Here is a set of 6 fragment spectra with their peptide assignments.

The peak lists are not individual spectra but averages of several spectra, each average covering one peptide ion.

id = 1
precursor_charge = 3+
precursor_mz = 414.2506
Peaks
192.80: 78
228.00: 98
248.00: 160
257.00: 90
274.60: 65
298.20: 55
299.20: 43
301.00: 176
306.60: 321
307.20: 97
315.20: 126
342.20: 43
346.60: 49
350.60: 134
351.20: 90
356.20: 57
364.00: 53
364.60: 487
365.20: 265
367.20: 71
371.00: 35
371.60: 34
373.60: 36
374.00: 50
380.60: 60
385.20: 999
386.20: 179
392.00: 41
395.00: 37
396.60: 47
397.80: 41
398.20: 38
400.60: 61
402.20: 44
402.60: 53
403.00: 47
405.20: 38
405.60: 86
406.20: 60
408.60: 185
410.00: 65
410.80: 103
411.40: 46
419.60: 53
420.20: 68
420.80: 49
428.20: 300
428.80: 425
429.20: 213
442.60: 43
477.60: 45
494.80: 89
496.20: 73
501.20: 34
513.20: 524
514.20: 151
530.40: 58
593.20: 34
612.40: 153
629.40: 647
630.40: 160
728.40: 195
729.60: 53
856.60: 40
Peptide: KGISSGVVQPLR, probability 0.99
Fragment assignments: 385.20 y3, 629.40 b7, 513.20 y4, 364.60 b8(2+), 428.20 y8(2+), 728.40 b8, 408.60 prec-H2O(3+), 630.40 b7 13C, 612.40 y5, 514.20 y4 13C, 315.20 b7(2+), 367.20 y3-H2O, 530.40 b6, 729.60 b8 13C, 856.60 b9

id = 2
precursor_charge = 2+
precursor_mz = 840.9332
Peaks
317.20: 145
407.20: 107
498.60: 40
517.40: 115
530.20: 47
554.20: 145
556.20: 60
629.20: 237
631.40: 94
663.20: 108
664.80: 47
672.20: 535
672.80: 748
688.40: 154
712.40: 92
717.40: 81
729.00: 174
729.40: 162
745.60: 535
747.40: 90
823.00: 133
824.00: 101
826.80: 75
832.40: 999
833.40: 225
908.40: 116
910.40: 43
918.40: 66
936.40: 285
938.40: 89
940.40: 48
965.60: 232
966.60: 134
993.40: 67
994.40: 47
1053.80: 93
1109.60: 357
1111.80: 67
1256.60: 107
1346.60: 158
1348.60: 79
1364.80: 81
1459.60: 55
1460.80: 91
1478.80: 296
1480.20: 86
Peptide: Q[-17.0265]ILSFGSGYGGNSLLGK, probability 0.99
Fragment assignments: 832.40 prec-H2O(2+), 672.80 y14(2+), 745.60 y8, 1109.60 y12, 936.40 b9, 629.20 b6 or y13(2+), 965.60 y10, 729.00 y15(2+), 1346.60 b14-H2O, 688.40 y7, 554.20 b5-H2O, 317.20 y3, 966.60 y10 13C, 908.40 y9, 517.40 y5, 407.20 b4-H2O, 1256.60 y13, 631.40 y6, 1460.80 b15-NH3, 993.40 b10, 918.40 b9-H2O, 1459.60 b15-H2O, 994.40 b10 13C

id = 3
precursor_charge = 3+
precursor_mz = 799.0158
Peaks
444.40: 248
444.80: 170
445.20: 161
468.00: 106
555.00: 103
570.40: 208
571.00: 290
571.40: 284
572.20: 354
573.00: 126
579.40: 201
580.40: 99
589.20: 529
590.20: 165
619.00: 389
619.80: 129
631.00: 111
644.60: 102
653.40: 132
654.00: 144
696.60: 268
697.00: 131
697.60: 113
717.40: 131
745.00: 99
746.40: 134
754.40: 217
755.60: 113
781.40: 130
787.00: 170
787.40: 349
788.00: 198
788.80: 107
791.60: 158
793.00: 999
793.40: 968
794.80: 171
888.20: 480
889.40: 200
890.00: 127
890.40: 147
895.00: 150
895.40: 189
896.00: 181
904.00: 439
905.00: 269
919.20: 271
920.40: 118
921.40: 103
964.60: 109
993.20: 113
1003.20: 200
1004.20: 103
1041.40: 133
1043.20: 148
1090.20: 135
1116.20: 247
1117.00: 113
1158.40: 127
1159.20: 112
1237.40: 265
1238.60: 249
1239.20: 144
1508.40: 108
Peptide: QSC[+57.0215]NVPATNSVFSDPC[+57.0215]YGTYK, probability 0.90
Fragment assignments: 793.00 prec-H2O(3+), 589.20 b5, 888.20 y7, 904.00 y16(2+), 619.00 y10(2+), 572.20 b5-NH3, 696.60 b13(2+), 1237.40 y10, 1238.60 y10 13C, 754.40 b14(2+), 1003.20 y8, 444.80 y7(2+), 590.20 b5 13C, 1043.20 b19(2+), 1090.20 y9, 653.40 b12(2+), 1158.40 b11, 631.00 y5, 964.60 b17(2+), 468.00 y4, 1004.20 y8 13C

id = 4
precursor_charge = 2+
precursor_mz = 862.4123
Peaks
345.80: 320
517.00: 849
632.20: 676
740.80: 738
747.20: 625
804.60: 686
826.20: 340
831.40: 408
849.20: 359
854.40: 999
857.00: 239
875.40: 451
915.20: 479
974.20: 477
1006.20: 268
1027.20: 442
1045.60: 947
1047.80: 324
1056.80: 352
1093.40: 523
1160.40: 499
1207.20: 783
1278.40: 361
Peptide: DETAFDAVKDDAWLK, probability 0.99
Fragment assignments: 1045.60 y9, 517.00 y4, 1207.20 b11, 804.60 y14(2+), 632.20 y5, 747.20 y6, 1160.40 y10, 974.20 y8, 875.40 y7, 1278.40 b12, 849.20 b8, 345.80 b3, 857.00 y7-H2O

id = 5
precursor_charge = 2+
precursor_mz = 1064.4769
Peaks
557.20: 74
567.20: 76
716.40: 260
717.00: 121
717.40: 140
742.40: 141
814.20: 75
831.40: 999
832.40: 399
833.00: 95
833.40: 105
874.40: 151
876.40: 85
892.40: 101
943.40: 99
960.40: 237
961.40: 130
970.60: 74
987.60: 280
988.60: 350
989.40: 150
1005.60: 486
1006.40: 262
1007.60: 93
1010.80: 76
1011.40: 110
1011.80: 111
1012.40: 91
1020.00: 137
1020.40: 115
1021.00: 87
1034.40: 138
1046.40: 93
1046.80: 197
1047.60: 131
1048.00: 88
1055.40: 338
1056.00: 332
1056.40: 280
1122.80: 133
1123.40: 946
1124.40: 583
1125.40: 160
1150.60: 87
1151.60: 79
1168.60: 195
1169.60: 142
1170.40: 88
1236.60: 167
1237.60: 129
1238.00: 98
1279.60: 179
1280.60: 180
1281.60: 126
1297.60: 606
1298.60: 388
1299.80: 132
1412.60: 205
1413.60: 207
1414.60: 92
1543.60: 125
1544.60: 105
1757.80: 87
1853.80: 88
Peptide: GVNTGGVGSYIYEDPNTEGQA, probability 0.90
Fragment assignments: 831.40 y8, 1123.40 y10, 1297.60 b13, 1124.40 y10 13C, 1005.60 b11, 832.40 y8 13C, 1298.60 b13 13C, 988.60 b11-NH3, 1055.40 prec-H2O(2+), 987.60 b11-H2O, 1006.40 b11 13C, 716.40 y7, 960.40 y9, 1413.60 b14 13C, 1412.60 b14, 1168.60 b12, 1280.60 b13-NH3, 1279.60 b13-H2O, 1236.60 y11, 874.40 b10-H2O, 989.40 b11-NH3 13C, 1169.60 b12 13C, 961.40 y9 13C, 1237.60 y11 13C, 1281.60 b13-NH3 13C, 1543.60 y14, 1544.60 y14 13C, 892.40 b10, 943.40 y9-NH3, 1853.80 b18, 1150.60 b12-H2O, 567.20 b7-H2O, 557.20 a7

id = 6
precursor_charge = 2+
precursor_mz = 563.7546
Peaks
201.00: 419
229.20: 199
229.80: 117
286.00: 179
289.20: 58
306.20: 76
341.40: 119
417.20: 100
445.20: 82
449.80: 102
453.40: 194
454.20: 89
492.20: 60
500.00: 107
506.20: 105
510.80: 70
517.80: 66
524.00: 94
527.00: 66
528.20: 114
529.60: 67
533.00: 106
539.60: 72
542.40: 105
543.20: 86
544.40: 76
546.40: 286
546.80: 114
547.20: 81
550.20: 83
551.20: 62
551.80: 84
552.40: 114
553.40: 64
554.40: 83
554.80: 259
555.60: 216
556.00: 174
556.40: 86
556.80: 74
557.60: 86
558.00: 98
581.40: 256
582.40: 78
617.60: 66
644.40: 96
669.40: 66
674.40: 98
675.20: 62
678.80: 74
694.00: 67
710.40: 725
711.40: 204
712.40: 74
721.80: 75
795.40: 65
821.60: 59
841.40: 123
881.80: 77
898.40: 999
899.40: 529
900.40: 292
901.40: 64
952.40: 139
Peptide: DIGMEQFMR, probability 0.99
Fragment assignments: 898.40 y7, 710.40 y5, 899.40 y7 13C, 201.00 a2, 546.40 b5, 554.80 prec-H2O(2+), 581.40 y4, 711.40 y5 13C, 229.20 b2, 453.40 y3, 286.00 b3, 952.40 b8, 841.40 y6, 528.20 b5-H2O, 449.80 y7(2+), 417.20 b4, 674.40 b6, 582.40 y4 13C, 306.20 y2, 821.60 b7, 289.20 y2-NH3

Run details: Sample source (organism): Danio rerio. Fragmentation by CID. Expect fragment mass errors of up to 0.5 m/z.